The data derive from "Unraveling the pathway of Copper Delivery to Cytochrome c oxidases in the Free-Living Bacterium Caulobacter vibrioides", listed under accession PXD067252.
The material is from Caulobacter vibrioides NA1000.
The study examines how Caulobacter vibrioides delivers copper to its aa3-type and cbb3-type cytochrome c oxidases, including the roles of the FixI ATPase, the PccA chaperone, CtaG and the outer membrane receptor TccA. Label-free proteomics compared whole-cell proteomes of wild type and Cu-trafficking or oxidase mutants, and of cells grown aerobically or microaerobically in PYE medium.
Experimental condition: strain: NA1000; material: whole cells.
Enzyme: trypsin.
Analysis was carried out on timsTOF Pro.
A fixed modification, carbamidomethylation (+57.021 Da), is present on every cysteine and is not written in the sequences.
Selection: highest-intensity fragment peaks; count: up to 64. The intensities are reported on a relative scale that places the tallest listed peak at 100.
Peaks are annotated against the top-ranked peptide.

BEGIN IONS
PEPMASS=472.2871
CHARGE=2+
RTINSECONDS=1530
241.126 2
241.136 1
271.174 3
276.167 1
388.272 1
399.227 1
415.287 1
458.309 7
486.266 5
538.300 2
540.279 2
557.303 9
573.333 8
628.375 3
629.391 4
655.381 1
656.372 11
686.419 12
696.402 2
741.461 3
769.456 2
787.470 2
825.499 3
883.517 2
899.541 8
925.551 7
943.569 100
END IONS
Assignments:
458.309 y4+
573.333 y5+ +D
686.419 y6+ +L
486.266 b4+
557.303 b5+ +A
656.372 b6+ +V
769.456 b7+ +L
271.174 y2-NH3+
825.499 y7-NH3+
241.126 b2-NH3+
540.279 b5-NH3+
628.375 a6+
741.461 a7+
943.569 prec+
399.227 LDAV internal
Match: TRLDAVLR
Probability correct: 0.99
Intensity explained: 84%; Bonds covered: 6 of 7; Measured neutral mass: 942.560 Da